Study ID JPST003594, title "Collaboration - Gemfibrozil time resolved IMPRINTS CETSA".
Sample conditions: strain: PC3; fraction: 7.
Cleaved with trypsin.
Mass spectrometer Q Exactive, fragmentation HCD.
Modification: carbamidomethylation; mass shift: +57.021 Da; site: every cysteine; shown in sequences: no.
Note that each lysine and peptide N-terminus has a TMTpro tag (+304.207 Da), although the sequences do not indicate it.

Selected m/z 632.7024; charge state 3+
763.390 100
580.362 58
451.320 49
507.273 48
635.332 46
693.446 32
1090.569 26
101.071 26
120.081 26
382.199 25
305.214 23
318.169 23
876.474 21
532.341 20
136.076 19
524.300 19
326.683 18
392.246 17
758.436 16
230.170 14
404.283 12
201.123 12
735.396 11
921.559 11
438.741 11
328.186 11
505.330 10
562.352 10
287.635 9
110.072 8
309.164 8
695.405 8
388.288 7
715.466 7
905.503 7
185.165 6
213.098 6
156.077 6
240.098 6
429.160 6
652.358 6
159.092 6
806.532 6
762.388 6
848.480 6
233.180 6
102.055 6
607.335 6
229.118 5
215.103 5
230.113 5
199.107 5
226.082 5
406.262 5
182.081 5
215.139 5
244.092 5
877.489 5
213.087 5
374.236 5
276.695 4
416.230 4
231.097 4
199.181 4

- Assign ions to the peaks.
  101.071 → Q immonium
102.055 → E immonium
201.123 → int(DI-CO)
215.103 → int(VD)
229.118 → int(DI)
244.092 → int(N[Deamidated]Q)
305.214 → cleaved tag
328.186 → int(LVD)
392.246 → b1
451.320 → y1
507.273 → b2
562.352 → y2-H2O
580.362 → y2
607.335 → a3
635.332 → b3
693.446 → y3
735.396 → a4
763.390 → b4
806.532 → y4
848.480 → a5
876.474 → b5
921.559 → y5
1090.569 → b7

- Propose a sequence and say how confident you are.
  SN[Deamidated]QQLVDIIEK
Match confidence: very high, 99%

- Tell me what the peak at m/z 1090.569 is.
  m/z 1090.569 = b7; the first 7 residues (SNQQLVD), charge 1+.

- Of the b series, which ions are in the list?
  b1, b2, b3, b4, b5 and b7.